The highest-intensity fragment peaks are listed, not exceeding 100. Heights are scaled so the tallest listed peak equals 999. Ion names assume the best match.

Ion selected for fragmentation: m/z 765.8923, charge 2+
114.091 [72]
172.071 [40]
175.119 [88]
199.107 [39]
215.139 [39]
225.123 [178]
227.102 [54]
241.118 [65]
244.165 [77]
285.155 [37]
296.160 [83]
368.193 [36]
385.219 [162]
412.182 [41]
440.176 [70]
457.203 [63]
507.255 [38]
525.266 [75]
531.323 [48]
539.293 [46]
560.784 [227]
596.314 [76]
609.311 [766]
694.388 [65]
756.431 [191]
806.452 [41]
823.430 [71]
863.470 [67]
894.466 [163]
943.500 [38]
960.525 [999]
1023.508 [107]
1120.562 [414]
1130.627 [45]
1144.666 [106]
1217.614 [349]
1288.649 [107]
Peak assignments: y1 (175.119), y5 (531.323), y6 (694.388), y7 (823.430), y8 (894.466), y9 (1023.508), y10 (1120.562), y10^2+ (560.784), y11 (1217.614), y11^2+ (609.311), y12 (1288.649), b2-H2O (225.123), b3-H2O (296.160), a1 (114.091), a2 (215.139), int(PE-CO) (199.107), int(PE) (227.102)
Sequence: [Acetyl]-VTAPPEAEYSGLVR
How sure: 0.99
Chemical formula: C68H107N17O23
Calculated mass: 1529.7726 Da
Backbone bonds with an ion: 9 of 13
Protein: Integrin alpha-5 (ITGA5, P08648)
Organism: Homo sapiens
Order taken from the database: V1-T2, S10-V13

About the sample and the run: Sample from Homo sapiens. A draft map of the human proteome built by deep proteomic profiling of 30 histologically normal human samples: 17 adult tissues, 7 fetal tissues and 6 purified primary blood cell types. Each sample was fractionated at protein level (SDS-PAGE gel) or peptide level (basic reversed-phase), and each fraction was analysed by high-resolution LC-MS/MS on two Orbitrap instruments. The protease used was trypsin. The fragments were produced by HCD.